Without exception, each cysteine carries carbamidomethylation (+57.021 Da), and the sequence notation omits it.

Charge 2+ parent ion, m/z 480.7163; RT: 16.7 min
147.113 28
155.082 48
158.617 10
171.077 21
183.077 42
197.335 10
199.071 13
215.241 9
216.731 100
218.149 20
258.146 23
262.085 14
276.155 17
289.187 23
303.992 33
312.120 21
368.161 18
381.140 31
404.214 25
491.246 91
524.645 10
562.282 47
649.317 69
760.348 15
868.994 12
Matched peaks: y5 (491.246); y7 (649.317); a2 (155.082); y6 (562.282); b2 (183.077); b4-18 (381.140); y1 (147.113); y4 (404.214); y3 (289.187); b3 (312.120); y2 (218.149); y8-18 (760.348)
First choice: [Gln->pyro-Glu]-QAESASDAAK
Certainty: near certain, 99%
Modified residues: cyclisation to pyroglutamate on the N-terminus; Error: -1.6 ppm; Intensity explained: 61%; Bonds covered: 8 of 9; Source protein: B-cell receptor-associated protein (BCAP31, Q5E9F1); Protein's organism: Bos taurus; Neutral mass: 959.418 Da

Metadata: Source species: Bos taurus. Recorded for this sample: material: testes parenchyma. Proteins were digested with trypsin. The measurements used Q Exactive as the mass spectrometer and HCD for fragmentation.